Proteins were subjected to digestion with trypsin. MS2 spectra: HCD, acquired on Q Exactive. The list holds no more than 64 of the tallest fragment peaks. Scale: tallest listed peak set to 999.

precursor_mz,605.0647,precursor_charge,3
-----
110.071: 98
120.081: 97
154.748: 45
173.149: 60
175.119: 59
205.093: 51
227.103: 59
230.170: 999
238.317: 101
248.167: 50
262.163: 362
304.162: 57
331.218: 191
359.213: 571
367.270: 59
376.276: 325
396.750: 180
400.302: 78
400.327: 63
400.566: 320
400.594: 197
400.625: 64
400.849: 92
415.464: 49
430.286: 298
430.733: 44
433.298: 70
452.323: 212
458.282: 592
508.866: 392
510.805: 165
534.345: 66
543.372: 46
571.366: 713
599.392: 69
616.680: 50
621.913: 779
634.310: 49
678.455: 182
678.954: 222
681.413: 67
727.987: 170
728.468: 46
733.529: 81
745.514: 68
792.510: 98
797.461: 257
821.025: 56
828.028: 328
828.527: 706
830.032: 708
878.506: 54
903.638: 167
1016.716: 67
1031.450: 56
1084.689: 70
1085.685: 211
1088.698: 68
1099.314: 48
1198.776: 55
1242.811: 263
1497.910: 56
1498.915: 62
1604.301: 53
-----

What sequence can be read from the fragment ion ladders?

The precursor ion (m/z 605.0647, charge 3+) has a neutral mass of 1812.172 Da.

y series, read from the C-terminus, starting from water plus a proton (19.018):
y1 376.276: +357.258 = K(+229.16)
y2 733.529: +357.253 = K(+229.16)
y4 903.638: +170.109 = tentatively A + V, or G + L/I, order unknown
y5 1016.716: +113.078 = L/I
y7 1242.811: +226.095 = tentatively E + P, order unknown
From the last y ion to the whole peptide (MH+): 570.37 = an open gap

b-ion series, N-terminus onward, starting at 1.007 (a proton):
b1 359.213: +358.206 = E with the terminal +229.16
b2 458.282: +99.069 = V
b3 571.366: +113.084 = L/I
b5 797.461: +226.095 = tentatively E + P, order unknown

So far the sequence reads [TMT6plex]-EVL<226.095>L<170.109>K[TMT6plex]K[TMT6plex], with masses in place of the unread parts. Read L as L or I.

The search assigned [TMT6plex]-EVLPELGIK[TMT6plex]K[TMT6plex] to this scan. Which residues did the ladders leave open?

226.095 = PE (calculated 226.095)
170.109 = GI (calculated 170.106)
The whole peptide comes to 1812.169 Da, against 1812.172 measured.

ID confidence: very strong
Ions assigned:
227.103 → int(PE)
230.170 → cleaved tag
331.218 → a1
359.213 → b1
367.270 → y2++
376.276 → y1
430.286 → a2
452.323 → y4++
458.282 → b2
508.866 → y5++
543.372 → a3
571.366 → b3
599.392 → prec-NH3+++
621.913 → y7++
678.455 → y8++
678.954 → y8++ iso1
727.987 → y9++
733.529 → y2
797.461 → b5
903.638 → y4
1016.716 → y5
1242.811 → y7